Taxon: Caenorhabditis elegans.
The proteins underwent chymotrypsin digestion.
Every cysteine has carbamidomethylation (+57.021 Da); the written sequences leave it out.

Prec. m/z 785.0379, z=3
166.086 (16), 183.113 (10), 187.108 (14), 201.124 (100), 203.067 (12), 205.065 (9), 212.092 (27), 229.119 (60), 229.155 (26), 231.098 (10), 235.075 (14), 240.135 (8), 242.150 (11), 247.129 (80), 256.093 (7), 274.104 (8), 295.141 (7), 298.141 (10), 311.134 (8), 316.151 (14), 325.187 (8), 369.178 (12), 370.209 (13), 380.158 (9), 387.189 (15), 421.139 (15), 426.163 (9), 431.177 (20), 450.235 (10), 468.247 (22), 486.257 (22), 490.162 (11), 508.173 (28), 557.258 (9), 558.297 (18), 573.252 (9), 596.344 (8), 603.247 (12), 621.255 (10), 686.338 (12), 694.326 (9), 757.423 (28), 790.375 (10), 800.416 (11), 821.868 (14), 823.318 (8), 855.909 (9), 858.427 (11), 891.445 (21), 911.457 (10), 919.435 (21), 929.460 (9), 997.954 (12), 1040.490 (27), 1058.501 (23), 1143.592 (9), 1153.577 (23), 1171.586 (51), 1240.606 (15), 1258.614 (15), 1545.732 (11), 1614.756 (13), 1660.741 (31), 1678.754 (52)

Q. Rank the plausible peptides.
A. EEKVKEDAEISM[Oxidation]GTDISDIDL
Probability correct: 0.99

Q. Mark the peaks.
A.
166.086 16 none
183.113 10 internal IS-H2O
187.108 14 none
201.124 100 internal IS
203.067 12 internal SD
205.065 9 internal M[Oxidation]G
212.092 27 none
229.119 60 y2-H2O
229.155 26 none
231.098 10 a2
235.075 14 internal SM[Oxidation]
240.135 8 none
242.150 11 none
247.129 80 y2
256.093 7 internal GTD-H2O
274.104 8 internal GTD
295.141 7 none
298.141 10 internal DIS-H2O
311.134 8 none
316.151 14 internal DIS
325.187 8 none
369.178 12 b3-H2O
370.209 13 none
380.158 9 none
387.189 15 b3
421.139 15 internal M[Oxidation]GTD
426.163 9 none
431.177 20 internal DISD
450.235 10 none
468.247 22 b4-H2O
486.257 22 b4
490.162 11 none
508.173 28 none
557.258 9 none
558.297 18 none
573.252 9 none
596.344 8 b5-H2O
603.247 12 none
621.255 10 none
686.338 12 none
694.326 9 b12-H2O++
757.423 28 none
790.375 10 none
800.416 11 none
821.868 14 none
823.318 8 none
855.909 9 none
858.427 11 b7
891.445 21 none
911.457 10 b8-H2O
919.435 21 none
929.460 9 b8
997.954 12 none
1040.490 27 b9-H2O
1058.501 23 b9
1143.592 9 a10
1153.577 23 b10-H2O
1171.586 51 b10
1240.606 15 b11-H2O
1258.614 15 b11
1545.732 11 none
1614.756 13 b15-CH4SO
1660.741 31 b15-H2O
1678.754 52 b15

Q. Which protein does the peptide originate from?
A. Nop domain-containing protein (nol-58, O45012), residues 229 to 249.